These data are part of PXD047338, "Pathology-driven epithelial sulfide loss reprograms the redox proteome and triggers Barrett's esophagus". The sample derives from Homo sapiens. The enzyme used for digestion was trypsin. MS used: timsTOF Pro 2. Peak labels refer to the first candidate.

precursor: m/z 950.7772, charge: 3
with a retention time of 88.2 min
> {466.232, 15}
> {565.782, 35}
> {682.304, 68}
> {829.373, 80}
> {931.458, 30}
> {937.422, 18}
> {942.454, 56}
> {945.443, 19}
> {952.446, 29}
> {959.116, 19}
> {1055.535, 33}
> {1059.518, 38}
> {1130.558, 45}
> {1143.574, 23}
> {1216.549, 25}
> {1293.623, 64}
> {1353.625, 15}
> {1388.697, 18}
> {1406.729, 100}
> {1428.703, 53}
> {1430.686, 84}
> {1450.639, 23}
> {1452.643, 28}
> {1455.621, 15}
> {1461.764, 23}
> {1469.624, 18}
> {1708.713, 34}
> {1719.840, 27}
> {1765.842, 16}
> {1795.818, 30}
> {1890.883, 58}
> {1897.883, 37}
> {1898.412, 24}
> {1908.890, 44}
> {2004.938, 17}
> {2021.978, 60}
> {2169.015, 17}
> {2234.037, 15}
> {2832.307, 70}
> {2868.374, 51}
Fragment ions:
682.304,y6
829.373,y7
942.454,y8
1055.535,y9
931.458,b8
466.232,b8^2+
1059.518,b9
1130.558,b10
565.782,b10^2+
1293.623,b11
1908.890,b17
2021.978,b18
2169.015,b19
1353.625,y12-H2O
1469.624,y13-NH3
1890.883,b17-H2O
2004.938,b18-NH3
Possible identities:
#1 RAVEFQEAQAYADDNSLLFM(+15.99)ETSAK (strong, 90%)
PTMs: oxidation on M20
Precursor mass error: -2.8 ppm
Explained intensity: 47%
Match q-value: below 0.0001
Residues whose order the peaks leave open: R1-A8, A12-S16, M20-K25